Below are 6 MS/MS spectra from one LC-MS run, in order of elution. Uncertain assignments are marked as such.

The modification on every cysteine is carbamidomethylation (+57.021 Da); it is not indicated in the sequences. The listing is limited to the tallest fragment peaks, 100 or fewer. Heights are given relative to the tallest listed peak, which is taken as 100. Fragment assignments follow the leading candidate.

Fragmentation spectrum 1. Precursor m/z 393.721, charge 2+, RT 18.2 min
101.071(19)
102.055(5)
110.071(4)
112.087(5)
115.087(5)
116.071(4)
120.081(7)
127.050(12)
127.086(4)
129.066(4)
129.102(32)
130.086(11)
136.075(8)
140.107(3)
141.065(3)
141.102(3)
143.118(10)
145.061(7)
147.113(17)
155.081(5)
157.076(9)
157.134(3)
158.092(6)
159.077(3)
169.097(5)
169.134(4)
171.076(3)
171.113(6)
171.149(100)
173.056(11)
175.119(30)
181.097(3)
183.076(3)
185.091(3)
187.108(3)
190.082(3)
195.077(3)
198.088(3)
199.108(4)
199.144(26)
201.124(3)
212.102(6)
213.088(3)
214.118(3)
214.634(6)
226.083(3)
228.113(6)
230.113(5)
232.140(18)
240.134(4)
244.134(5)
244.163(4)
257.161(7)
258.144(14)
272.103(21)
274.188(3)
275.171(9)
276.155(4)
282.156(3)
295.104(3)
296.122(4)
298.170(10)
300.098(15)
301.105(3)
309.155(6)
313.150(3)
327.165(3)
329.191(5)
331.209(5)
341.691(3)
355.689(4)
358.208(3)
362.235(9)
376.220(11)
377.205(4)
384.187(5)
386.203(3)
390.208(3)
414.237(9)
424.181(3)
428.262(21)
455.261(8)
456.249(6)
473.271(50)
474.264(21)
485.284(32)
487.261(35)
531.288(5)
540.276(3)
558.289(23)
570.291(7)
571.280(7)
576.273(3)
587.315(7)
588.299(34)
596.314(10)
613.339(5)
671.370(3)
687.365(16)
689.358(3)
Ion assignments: 147.11 is y1 | 275.17 is y2 | 376.22 is y3 | 473.27 is y4 | 588.30 is y5 | 687.37 is y6 | 199.14 is b2 | 129.10 is y1-H2O | 130.09 is y1-NH3 | 257.16 is y2-H2O | 258.14 is y2-NH3 | 358.21 is y3-H2O | 455.26 is y4-H2O | 456.25 is y4-NH3 | 570.29 is y5-H2O | 171.15 is a2 | 309.16 is int(PTQ-H2O) | 327.17 is int(PTQ) | 101.07 is imm Q
Top hit: VVN(+0.98)PTQK 99%
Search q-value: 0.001

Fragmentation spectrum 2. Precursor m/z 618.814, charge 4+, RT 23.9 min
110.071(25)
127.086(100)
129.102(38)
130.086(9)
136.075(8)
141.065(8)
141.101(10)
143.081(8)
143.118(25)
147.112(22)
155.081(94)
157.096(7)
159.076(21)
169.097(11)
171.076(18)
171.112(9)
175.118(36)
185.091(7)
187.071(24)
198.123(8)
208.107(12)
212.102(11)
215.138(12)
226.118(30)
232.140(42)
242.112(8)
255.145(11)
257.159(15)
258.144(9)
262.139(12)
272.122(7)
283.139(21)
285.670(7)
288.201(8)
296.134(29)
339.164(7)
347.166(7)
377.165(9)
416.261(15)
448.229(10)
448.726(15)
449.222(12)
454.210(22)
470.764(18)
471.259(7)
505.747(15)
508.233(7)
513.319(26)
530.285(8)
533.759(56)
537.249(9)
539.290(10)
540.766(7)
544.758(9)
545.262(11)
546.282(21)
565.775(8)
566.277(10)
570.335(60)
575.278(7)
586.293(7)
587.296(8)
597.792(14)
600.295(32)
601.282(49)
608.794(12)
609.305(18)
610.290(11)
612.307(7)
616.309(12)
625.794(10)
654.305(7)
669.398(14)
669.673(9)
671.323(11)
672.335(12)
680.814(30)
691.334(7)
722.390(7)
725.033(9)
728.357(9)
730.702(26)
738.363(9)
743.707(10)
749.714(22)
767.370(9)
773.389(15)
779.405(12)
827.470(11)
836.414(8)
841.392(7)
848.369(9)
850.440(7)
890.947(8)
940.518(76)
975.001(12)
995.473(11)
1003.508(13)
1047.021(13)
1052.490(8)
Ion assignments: nothing assigned
Top hit: no reliable match

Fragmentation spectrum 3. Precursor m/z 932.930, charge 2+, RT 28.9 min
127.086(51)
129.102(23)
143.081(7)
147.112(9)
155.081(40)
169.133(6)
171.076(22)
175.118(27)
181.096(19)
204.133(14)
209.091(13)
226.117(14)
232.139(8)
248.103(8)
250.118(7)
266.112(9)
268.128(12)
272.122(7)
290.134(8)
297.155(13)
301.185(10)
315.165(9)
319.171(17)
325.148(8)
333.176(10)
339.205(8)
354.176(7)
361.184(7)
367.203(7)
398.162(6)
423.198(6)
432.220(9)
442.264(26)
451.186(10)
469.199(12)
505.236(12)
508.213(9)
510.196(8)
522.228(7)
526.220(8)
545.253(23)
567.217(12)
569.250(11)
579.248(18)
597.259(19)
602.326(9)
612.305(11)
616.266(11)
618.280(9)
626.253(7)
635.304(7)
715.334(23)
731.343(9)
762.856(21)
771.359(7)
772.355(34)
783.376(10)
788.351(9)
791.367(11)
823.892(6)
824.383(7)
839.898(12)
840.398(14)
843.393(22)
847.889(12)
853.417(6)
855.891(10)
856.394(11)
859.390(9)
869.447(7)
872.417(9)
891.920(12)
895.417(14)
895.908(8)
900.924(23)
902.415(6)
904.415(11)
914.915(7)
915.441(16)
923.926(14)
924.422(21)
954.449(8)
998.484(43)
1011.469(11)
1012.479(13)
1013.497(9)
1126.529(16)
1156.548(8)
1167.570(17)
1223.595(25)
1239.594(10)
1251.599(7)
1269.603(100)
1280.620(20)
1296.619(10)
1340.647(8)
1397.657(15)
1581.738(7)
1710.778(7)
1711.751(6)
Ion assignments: 175.12 is y1 | 232.14 is y2 | 319.17 is y3 | 505.24 is y5 | 618.28 is y6 | 715.33 is y7 | 772.36 is y8 | 843.39 is y9 | 1013.50 is y11 | 1223.60 is y13 | 612.31 is y13++ | 1280.62 is y14 | 762.86 is y16++ | 1581.74 is y17 | 791.37 is y17++ | 847.89 is y18++ | 904.42 is y19++ | 171.08 is b2 | 872.42 is y19-CH4SO++ | 895.91 is y19-NH3++ | 266.11 is b3-H2O | 567.22 is b6-H2O | 788.35 is b9-CH4SO | 1296.62 is b15-CH4SO | 143.08 is a2 | 900.92 is precursor-CH4SO++ | 923.93 is precursor-H2O++ | 226.12 is int(AGP) | 268.13 is int(P(+15.99)GP) | 325.15 is int(GPP(+15.99)G) | 924.42 is precursor-H2O++ isotope
Top hit: GP(+15.99)P(+15.99)GPM(+15.99)GPP(+15.99)GLAGPP(+15.99)GESGR 45% / GP(+15.99)P(+15.99)GP(+15.99)MGPP(+15.99)GLAGPP(+15.99)GESGR 15% / GPP(+15.99)GP(+15.99)M(+15.99)GPP(+15.99)GLAGPP(+15.99)GESGR 10% / anything else 30%

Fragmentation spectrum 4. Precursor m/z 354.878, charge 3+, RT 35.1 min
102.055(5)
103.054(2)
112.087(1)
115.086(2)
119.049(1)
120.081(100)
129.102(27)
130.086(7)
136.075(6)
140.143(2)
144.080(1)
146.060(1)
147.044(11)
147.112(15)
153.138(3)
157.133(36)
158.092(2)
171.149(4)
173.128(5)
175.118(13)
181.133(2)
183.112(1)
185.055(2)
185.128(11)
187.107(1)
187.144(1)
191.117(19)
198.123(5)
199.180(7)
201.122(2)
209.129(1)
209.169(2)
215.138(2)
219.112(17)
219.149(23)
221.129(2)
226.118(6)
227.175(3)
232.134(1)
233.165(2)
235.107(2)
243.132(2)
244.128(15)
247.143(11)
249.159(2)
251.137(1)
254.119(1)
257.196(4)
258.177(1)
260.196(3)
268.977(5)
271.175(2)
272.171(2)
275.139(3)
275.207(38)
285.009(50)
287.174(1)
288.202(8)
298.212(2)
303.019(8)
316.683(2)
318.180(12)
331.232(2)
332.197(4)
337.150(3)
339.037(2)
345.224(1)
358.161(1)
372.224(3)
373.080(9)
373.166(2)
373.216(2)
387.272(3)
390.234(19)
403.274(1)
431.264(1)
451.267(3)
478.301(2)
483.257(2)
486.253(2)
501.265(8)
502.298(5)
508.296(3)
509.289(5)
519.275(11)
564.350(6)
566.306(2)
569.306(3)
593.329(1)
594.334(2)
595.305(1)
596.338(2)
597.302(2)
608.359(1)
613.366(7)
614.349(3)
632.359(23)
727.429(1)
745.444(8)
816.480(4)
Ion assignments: 147.11 is y1 | 275.21 is y2 | 390.23 is y3 | 519.28 is y4 | 632.36 is y5 | 316.68 is y5++ | 745.44 is y6 | 816.48 is y7 | 247.14 is b2 | 318.18 is b3 | 431.26 is b4 | 129.10 is y1-H2O | 130.09 is y1-NH3 | 257.20 is y2-H2O | 258.18 is y2-NH3 | 372.22 is y3-H2O | 187.11 is y3-NH3++ | 501.27 is y4-H2O | 251.14 is y4-H2O++ | 614.35 is y5-H2O | 727.43 is y6-H2O | 219.15 is a2 | 157.13 is int(AI-CO) | 185.13 is int(AI) | 191.12 is int(FA-CO) | 199.18 is int(IL-CO) | 215.14 is int(LE-CO) | 219.11 is int(FA) | 227.18 is int(IL) | 243.13 is int(LE) | 244.13 is int(N(+0.98)K) | 298.21 is int(AIL) | 332.20 is int(FAI) | 358.16 is int(LEN(+0.98)) | 486.25 is int(LEN(+0.98)K) | 102.06 is imm E | 120.08 is imm F
Top hit: VFAILEN(+0.98)KK 99%
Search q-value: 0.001

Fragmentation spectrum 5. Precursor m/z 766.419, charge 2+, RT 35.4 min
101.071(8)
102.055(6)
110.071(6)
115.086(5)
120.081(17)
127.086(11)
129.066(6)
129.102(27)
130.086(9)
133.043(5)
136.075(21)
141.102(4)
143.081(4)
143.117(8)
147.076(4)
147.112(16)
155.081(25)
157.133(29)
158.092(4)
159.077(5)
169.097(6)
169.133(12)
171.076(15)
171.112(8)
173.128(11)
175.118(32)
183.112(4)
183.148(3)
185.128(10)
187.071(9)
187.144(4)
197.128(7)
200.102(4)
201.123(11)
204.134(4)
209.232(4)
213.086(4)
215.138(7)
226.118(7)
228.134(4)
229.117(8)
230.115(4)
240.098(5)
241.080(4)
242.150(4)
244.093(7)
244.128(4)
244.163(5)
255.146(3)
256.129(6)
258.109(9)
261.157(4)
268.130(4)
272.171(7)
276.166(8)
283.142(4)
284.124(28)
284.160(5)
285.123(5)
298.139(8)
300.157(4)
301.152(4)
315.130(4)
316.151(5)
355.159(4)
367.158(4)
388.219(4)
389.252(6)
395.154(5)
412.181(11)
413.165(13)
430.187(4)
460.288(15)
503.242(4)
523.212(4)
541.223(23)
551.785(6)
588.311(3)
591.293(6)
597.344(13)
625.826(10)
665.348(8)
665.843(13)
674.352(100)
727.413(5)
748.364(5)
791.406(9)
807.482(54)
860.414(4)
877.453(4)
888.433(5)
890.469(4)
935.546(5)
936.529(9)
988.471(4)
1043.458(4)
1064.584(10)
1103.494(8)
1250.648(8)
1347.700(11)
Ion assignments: 175.12 is y1 | 276.17 is y2 | 389.25 is y3 | 460.29 is y4 | 597.34 is y5 | 807.48 is y7 | 935.55 is y8 | 1064.58 is y9 | 1250.65 is y11 | 625.83 is y11++ | 1347.70 is y12 | 674.35 is y12++ | 185.13 is b2 | 158.09 is y1-NH3 | 588.31 is y10-H2O++ | 665.35 is y12-H2O++ | 665.84 is y12-NH3++ | 157.13 is a2 | 284.12 is int(PGE) | 355.16 is int(Q(+0.98)QP) | 413.17 is int(PGEQ(+0.98)) | 541.22 is int(PGEQ(+0.98)Q) | 101.07 is imm Q | 102.06 is imm E | 110.07 is imm H
Top hit: ALPGEQ(+0.98)QPLHALTR 50% / ALPGEQQ(+0.98)PLHALTR 45%

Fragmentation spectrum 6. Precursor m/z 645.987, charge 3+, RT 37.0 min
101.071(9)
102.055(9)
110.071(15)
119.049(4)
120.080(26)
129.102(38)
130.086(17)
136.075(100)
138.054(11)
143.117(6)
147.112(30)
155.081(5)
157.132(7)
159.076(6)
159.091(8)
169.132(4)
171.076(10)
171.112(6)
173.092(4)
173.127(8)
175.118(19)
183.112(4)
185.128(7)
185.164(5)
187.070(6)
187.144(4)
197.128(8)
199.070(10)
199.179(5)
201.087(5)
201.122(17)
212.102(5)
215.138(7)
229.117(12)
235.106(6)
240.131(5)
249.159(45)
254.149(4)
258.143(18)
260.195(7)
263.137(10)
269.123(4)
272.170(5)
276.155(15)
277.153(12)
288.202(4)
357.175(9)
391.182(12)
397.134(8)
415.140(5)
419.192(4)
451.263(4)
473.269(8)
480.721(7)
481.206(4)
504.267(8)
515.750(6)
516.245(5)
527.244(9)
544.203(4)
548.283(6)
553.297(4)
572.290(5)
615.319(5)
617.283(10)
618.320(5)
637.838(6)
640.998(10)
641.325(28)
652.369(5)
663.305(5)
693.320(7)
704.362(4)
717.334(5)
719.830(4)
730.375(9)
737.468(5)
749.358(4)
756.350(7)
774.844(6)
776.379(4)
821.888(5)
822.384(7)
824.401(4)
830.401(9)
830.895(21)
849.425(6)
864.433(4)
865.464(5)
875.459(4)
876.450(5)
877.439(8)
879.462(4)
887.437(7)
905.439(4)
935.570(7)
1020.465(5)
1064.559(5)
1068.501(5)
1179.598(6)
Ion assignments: 147.11 is y1 | 276.16 is y2 | 391.18 is y3 | 504.27 is y4 | 641.33 is y5 | 756.35 is y6 | 830.40 is y13++ | 277.15 is b2 | 553.30 is b4 | 830.90 is b13++ | 129.10 is y1-H2O | 130.09 is y1-NH3 | 258.14 is y2-H2O | 821.89 is b13-H2O++ | 822.38 is b13-NH3++ | 249.16 is a2 | 357.18 is int(N(+0.98)QI) | 481.21 is int(DHID) | 548.28 is int(YLRN(+0.98)) | 101.07 is imm Q | 102.06 is imm E | 110.07 is imm H | 136.08 is imm Y
Top hit: YLYLRN(+0.98)N(+0.98)QIDHIDEK 40% / YLYLRN(+0.98)NQ(+0.98)IDHIDEK 30% / YLYLRNN(+0.98)Q(+0.98)IDHIDEK 25%

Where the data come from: Source species: Homo sapiens. The sample: material: dental calculus; extract: EDTA demineralization, FASP tryptic digest. The protein sample was treated with trypsin for digestion. Acquisition instrument: Q Exactive HF.